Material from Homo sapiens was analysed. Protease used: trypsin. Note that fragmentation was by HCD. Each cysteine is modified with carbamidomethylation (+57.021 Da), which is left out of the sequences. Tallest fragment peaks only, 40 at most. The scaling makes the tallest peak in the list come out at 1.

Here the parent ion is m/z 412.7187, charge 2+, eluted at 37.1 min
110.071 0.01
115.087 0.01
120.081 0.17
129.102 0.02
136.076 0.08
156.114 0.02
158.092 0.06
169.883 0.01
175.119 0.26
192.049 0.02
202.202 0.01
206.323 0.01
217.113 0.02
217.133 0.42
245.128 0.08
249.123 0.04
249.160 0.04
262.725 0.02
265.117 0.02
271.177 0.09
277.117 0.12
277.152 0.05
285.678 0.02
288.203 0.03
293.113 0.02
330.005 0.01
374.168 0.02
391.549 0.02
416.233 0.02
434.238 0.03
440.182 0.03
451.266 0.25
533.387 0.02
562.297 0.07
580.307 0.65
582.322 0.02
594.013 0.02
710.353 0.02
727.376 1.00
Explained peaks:
175.119	y1 +R
288.203	y2 +L
451.266	y3 +Y
580.307	y4 +E
727.376	y5 +F
245.128	b2 +PF
374.168	b3 +E
158.092	y1-NH3
271.177	y2-NH3
434.238	y3-NH3
562.297	y4-H2O
710.353	y5-NH3
217.133	a2
249.123	internal-FE-CO
249.160	internal-YL-CO
265.117	internal-EY-CO
277.117	internal-FE
277.152	internal-YL
293.113	internal-EY
440.182	internal-FEY
120.081	imm(F)
136.076	imm(Y)
Putative peptide: PFEYLR (99%)
Mass error: +0.0 ppm | Bond coverage: 5 of 5 | Protein: CCR4-NOT transcription complex subunit 9 (CNOT9, Q92600) | Taxon: Homo sapiens | Precursor neutral mass: 823.423 Da | Order not fixed by the main ion series: none